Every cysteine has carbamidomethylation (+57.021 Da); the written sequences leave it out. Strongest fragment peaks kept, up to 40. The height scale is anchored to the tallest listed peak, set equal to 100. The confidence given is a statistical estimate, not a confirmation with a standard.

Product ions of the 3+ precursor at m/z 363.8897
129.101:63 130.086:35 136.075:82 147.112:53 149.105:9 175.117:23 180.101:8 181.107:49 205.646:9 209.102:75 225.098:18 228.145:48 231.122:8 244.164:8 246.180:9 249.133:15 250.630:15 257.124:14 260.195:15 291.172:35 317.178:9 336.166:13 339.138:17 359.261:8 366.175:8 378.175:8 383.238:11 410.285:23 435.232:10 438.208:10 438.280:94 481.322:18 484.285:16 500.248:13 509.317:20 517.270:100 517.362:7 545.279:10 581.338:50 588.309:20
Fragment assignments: b4 (438.28); y1-H2O (129.10); y1 (147.11); y5 (581.34); b2 (228.15); y1-NH3 (130.09); y5(2+) (291.17); a4 (410.29); b5 (509.32); a5 (481.32); y4 (484.29); int(PTH) (336.17); y3 (383.24); int(PTHV) (435.23); y2 (246.18)
What it could be:
- RAPLAPTHVK, very high, 99%
Modified residues: none; Mass error: +1.7 ppm; Explained intensity: 47%; Bonds covered: 7 of 9; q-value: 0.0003; Protein's organism: Caenorhabditis elegans; Measured neutral mass: 1088.647 Da

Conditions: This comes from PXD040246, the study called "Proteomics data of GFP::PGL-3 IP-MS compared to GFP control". The material is from Caenorhabditis elegans. Recorded for this sample: material: embryos; treatment: heat stress (26 °C); extract: GFP-Trap immunoprecipitation. The enzyme used for digestion was trypsin. MS/MS on Orbitrap Exploris 480, fragmentation by HCD.